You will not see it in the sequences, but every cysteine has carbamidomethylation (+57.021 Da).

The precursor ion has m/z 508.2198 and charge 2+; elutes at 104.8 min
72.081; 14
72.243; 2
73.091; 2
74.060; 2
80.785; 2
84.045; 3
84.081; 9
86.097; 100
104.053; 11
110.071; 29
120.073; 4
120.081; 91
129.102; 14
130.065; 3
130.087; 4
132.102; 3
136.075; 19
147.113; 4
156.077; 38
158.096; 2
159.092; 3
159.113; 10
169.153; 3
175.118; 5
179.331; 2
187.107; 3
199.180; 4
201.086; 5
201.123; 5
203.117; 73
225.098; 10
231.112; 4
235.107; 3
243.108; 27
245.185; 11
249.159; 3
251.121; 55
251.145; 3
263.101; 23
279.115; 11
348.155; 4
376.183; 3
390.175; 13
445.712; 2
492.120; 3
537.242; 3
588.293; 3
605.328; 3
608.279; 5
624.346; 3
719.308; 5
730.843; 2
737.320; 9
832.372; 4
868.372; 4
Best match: FMEAFFSH
Confidence: 0.99
Mods: none
Calculated mass: 1014.4269 Da
Precursor error: -1.9 ppm
Explained intensity: 48%
Protein: Leucine-rich repeat-containing protein 41 (LRRC41, Q15345)
Location: 128-135
Organism: Homo sapiens
Stretches of unproven order: none
Fragment ions: Imm-E-H2O at 84.045, Imm-M at 104.053, Imm-H at 110.071, Imm-F at 120.081, y1 at 156.077, EA internal at 201.086, y2-H2O at 225.098, FS internal at 235.107, y2 at 243.108, a2 at 251.121, b2 at 279.115, EAF internal at 348.155, y3 at 390.175, y4 at 537.242, y5 at 608.279, y6-H2O at 719.308, y6 at 737.320, y7 at 868.372

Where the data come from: The sample was taken from Homo sapiens. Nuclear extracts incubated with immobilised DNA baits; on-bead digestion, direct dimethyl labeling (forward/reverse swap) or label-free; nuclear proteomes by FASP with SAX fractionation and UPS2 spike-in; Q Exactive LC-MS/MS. Sample conditions: strain: K562; treatment: none (nuclear proteome); extract: nuclear extract, FASP digest; method: label-free, SAX fractionation; fraction: SAX pH 4. Frag. method: HCD.